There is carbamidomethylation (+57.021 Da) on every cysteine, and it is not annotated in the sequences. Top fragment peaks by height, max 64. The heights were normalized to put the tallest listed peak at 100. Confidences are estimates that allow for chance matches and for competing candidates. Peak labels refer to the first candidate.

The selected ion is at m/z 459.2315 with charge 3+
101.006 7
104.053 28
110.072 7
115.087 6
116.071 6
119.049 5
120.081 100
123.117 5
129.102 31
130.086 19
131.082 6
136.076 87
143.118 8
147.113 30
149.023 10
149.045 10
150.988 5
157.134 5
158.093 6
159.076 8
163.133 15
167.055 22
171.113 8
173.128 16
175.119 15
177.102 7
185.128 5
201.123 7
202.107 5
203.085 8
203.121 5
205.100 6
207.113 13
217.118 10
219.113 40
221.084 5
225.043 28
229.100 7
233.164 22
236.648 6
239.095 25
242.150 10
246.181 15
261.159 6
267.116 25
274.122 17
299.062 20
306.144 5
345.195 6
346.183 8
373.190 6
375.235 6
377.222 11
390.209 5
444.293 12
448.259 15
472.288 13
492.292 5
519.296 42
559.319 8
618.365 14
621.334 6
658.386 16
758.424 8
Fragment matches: {"imm. M": 104.05, "imm. F": 120.08, "y1-H2O+": 129.10, "y1-NH3+": 130.09, "int(TG-CO)": 131.08, "imm. Y": 136.08, "int(VA-CO)": 143.12, "y1+": 147.11, "int(TG)": 159.08, "int(VA)": 171.11, "int(TV-CO)": 173.13, "int(TV)": 201.12, "int(AM)": 203.09, "int(VAA)": 242.15, "y2+": 246.18, "a2+": 267.12, "int(AAM)": 274.12, "int(TGF)": 306.14, "int(VAAM)": 373.19, "y3+": 377.22, "y4+": 448.26, "y5+": 519.30, "y6+": 618.37, "y8-H2O+": 758.42}
What it could be:
1. YMTGFGTVAAMVK - very strong, 99%
PTMs: none
Error: +3.7 ppm
Protein's organism: Roseburia intestinalis
Order taken from the database: Y1-T7

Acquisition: The specimen is from Roseburia intestinalis L1-82. Sample conditions: strain: L1-82; genome: PRJNA30005; medium: YCFA with 0.5% acetylated galactoglucomannan; time: mid-exponential phase. Digestion of the proteins employed trypsin. The mass spectrometer used was Q Exactive, with HCD as the fragmentation method.